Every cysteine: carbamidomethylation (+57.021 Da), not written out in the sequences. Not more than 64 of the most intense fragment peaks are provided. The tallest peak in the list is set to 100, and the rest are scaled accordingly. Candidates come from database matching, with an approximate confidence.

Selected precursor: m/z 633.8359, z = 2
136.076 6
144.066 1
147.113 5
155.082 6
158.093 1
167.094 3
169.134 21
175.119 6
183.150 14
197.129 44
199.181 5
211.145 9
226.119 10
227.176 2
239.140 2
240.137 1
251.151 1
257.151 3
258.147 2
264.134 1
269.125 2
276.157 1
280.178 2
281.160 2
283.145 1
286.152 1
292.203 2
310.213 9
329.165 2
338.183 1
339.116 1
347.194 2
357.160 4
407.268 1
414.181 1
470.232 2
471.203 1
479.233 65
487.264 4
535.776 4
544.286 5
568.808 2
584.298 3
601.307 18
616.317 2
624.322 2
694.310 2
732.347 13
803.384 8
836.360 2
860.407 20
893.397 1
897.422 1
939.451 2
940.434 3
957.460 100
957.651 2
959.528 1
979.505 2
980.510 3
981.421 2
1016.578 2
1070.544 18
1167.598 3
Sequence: VPLPGAMGGPGSAR
Probability correct: 99%
Also possible: none
Modifications: none
Precursor mass error: +1.7 ppm
Share of listed intensity explained: 86%
Bond coverage: 10 of 13
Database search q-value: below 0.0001
Protein match: Sm protein B (778458, Q2F5W1)
Residues whose order the peaks leave open: P10-A13
Labelled peaks: {"155.08": "internal PG", "158.09": "y1-NH3", "169.13": "a2", "175.12": "y1", "183.15": "internal PL-CO", "197.13": "b2", "211.15": "internal PL", "226.12": "internal PGA", "269.13": "internal GGPG", "292.20": "b3-H2O", "310.21": "b3", "357.16": "internal PGAM", "407.27": "b4", "414.18": "internal PGAMG", "470.23": "y5-NH3", "471.20": "internal PGAMGG", "479.23": "y11 2+", "487.26": "y5", "535.78": "y12 2+", "544.29": "y6", "584.30": "y13 2+", "601.31": "y7", "732.35": "y8", "803.38": "y9", "860.41": "y10", "939.45": "y11-H2O", "940.43": "y11-NH3", "957.46": "y11", "1070.54": "y12", "1167.60": "y13"}

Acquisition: Source species: Bombyx mori. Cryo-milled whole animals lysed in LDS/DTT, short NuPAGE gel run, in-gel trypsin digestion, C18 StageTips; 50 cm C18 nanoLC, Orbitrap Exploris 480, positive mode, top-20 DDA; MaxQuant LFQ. Protein digestion was performed with trypsin. Instrument = Orbitrap Exploris 480; fragmentation = HCD.